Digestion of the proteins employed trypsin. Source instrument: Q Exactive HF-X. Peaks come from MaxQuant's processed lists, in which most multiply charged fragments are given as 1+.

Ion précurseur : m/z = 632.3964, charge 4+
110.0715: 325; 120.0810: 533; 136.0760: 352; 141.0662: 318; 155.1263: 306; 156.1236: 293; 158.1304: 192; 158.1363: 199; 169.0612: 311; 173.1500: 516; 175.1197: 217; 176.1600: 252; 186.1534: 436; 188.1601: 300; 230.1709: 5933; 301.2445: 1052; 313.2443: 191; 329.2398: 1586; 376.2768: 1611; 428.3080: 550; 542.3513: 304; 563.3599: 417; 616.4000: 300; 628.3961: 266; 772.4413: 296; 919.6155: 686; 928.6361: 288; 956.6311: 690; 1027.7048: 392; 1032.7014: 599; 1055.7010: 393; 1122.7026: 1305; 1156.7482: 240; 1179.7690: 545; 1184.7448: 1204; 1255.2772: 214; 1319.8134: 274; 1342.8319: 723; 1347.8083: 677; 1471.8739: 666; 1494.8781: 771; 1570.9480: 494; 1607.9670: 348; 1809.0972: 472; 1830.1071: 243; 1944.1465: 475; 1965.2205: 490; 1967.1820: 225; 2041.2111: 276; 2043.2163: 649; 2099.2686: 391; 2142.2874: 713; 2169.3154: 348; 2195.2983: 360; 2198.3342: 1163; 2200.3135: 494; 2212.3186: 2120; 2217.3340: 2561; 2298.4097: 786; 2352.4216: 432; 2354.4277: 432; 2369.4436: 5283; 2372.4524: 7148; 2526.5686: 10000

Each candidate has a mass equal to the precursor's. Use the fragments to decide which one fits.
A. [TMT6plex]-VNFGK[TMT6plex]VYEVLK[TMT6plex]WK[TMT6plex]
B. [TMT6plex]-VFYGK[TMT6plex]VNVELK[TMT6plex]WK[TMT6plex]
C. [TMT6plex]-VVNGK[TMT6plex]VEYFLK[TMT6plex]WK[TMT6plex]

C, [TMT6plex]-VVNGK[TMT6plex]VEYFLK[TMT6plex]WK[TMT6plex].

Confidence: high
Assigned peaks:
* 376.28 = y1 +K[TMT6plex]
* 919.62 = y3 +K[TMT6plex]W
* 1032.70 = y4 +L
* 1179.77 = y5 +F
* 1342.83 = y6 +Y
* 1471.87 = y7 +E
* 1570.95 = y8 +V
* 2099.27 = y11 +NGK[TMT6plex]
* 2198.33 = y12 +V
* 329.24 = b1 +[TMT6plex]-V
* 428.31 = b2 +V
* 542.35 = b3 +N
* 956.63 = b5 +GK[TMT6plex]
* 1055.70 = b6 +V
* 1184.74 = b7 +E
* 1347.81 = b8 +Y
* 1494.88 = b9 +F
* 1607.97 = b10 +L
* 1965.22 = b11 +K[TMT6plex]
* 301.24 = a1
* 928.64 = a5
* 1027.70 = a6
* 1156.75 = a7
* 1319.81 = a8
* 2526.57 = precursor
* 628.40 = int. VNGK[TMT6plex]
* 120.08 = immonium F
* 136.08 = immonium Y
* 230.17 = intact tag